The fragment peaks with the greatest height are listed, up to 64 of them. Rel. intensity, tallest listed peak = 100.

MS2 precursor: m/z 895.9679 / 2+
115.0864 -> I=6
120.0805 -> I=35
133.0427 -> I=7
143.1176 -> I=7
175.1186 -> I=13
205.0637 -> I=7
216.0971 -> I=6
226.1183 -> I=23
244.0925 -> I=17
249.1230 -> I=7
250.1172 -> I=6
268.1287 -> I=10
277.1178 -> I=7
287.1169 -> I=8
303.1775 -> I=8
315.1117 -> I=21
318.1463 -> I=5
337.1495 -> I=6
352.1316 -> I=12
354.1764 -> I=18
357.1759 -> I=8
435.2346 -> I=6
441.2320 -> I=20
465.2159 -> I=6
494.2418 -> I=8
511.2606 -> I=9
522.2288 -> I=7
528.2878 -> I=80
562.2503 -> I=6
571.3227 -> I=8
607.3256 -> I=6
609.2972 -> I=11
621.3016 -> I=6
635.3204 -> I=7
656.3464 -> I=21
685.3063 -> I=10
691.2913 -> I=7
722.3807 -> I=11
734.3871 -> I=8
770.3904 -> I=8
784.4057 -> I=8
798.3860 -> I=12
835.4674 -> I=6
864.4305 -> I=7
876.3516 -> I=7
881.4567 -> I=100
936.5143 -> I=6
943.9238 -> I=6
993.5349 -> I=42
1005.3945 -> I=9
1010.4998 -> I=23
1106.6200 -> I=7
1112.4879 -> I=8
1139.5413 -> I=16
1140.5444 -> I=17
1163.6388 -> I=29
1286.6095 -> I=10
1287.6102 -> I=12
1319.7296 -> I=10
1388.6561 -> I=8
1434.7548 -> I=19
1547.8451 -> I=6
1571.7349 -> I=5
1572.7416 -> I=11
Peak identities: {"175.1186": "y1", "435.2346": "y3", "609.2972": "y5", "722.3807": "y6", "835.4674": "y7", "936.5143": "y8", "993.5349": "y9", "1106.6200": "y10", "1163.6388": "y11", "1319.7296": "y12", "1434.7548": "y13", "1547.8451": "y14", "244.0925": "b2", "357.1759": "b3", "216.0971": "a2"}
Ranked matches:
* NELDK[Formyl]GIGTIISSPYR, 90%
PTMs: formylation on K5
Formula: C78H127N21O27
Cleavages seen: 12 of 15
Measured neutral mass: 1789.921 Da
Residues the ladder does not order: N1-E2, P14-Y15

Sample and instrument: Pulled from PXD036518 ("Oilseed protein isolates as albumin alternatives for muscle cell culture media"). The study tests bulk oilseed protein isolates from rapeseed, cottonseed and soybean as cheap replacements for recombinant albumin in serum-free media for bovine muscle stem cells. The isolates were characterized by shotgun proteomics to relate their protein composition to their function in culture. Experimental condition: organism: Glycine max; material: soybean protein isolate; extract: alkaline extraction, acid precipitation, soluble at pH 7.2, ultrafiltration 3 kDa. Proteolysis: trypsin. MS instrument: Orbitrap Exploris 480 | fragmentation: HCD.